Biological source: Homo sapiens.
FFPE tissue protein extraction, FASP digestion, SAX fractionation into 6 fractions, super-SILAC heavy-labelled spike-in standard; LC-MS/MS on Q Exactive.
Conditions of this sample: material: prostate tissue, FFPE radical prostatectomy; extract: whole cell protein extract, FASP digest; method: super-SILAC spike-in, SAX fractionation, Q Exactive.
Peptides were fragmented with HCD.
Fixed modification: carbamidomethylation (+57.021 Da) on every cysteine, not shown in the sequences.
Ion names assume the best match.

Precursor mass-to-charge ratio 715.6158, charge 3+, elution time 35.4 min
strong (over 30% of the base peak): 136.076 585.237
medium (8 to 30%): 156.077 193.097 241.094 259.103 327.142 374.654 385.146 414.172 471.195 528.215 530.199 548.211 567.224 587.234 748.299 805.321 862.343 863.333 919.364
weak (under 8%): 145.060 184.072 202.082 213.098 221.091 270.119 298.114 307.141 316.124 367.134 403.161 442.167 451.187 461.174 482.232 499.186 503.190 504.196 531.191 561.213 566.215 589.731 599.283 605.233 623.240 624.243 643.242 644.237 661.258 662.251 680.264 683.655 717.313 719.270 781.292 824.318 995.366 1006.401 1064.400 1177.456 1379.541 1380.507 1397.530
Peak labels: 585.24: y8, 136.08: imm(Y), 528.22: y7, 862.34: y11, 919.36: y12, 748.30: y9, 805.32: y10, 471.20: y6, 156.08: y1, 385.15: b6-H2O, 327.14: y4, 193.10: internal YG-CO, 863.33: b12-H2O, 548.21: b7-H2O, 567.22: y8-H2O, 374.65: y9++, 414.17: y5, 241.09: b4-H2O, 259.10: b4, 298.11: b5-H2O, 403.16: b6, 605.23: b8-H2O, 213.10: y2, 662.25: b9-H2O, 270.12: y3, 202.08: b3, 1006.40: y13, 184.07: b3-H2O, 1397.53: b20, 1064.40: b15-H2O, 566.22: b7, 680.26: b9, 145.06: internal GS, 661.26: y18++, 316.12: b5, 824.32: b11, 623.24: b8, 451.19: y12-H2O++, 221.09: internal YG, 719.27: b10-H2O, 1177.46: y16
Matches: {"GGSGGSYGGGSGSGGGSGGGYGGGSGGGH": 0.99}
Modified residues: none; Molecular formula: C82H117N31O38; Calculated mass: 2143.8176 Da; Precursor error: +3.7 ppm; Share of listed intensity explained: 82%; Bond coverage: 22 of 28; Species: Homo sapiens; Residues the ladder does not order: G1-S3, G10-S11, G12-S13